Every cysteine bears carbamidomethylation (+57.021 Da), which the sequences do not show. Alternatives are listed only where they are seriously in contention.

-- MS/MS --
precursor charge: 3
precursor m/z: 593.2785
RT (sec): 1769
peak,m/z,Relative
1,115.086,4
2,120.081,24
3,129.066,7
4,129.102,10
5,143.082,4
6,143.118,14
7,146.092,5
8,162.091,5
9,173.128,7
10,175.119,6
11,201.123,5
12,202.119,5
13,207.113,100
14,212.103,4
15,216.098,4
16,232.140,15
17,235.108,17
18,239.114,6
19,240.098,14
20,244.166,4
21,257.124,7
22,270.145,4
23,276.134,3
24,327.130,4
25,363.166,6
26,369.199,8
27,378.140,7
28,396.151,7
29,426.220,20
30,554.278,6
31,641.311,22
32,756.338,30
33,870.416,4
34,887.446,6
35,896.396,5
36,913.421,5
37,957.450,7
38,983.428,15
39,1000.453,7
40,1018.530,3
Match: SFQQSSLSR(cit)DSQGHGR [99%]
Modifications: citrullination on R9
Calculated mass: 1776.8139 Da
Error: -0.1 ppm
Bond coverage: 11 of 15
Organism: Homo sapiens
Precursor neutral mass: 1776.814 Da
Stretches of unproven order: S1-F2, Q4-L7
Peak annotations:
y1: 175.12
y2: 232.14
y3: 369.20
y4: 426.22
y5: 554.28
y6: 641.31
y7: 756.34
y8: 913.42
y9: 1000.45
b2: 235.11
b3: 363.17
y8-NH3: 896.40
y9-NH3: 983.43
a2: 207.11
internal SL-CO: 173.13
internal SL: 201.12
internal QS: 216.10
internal QQ: 257.12
internal FQ: 276.13
imm F: 120.08

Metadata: Taxon: Homo sapiens. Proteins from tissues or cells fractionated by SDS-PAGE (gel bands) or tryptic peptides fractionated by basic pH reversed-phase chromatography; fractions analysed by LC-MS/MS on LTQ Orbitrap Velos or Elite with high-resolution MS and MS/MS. Sample details: clinical group: histologically normal; time: adult; material: rectum; extract: basic reversed-phase peptide fractionation; method: basic reversed-phase fractionation, LTQ Orbitrap Elite; fraction: 20. For digestion, trypsin was used. The method of fragmentation was HCD.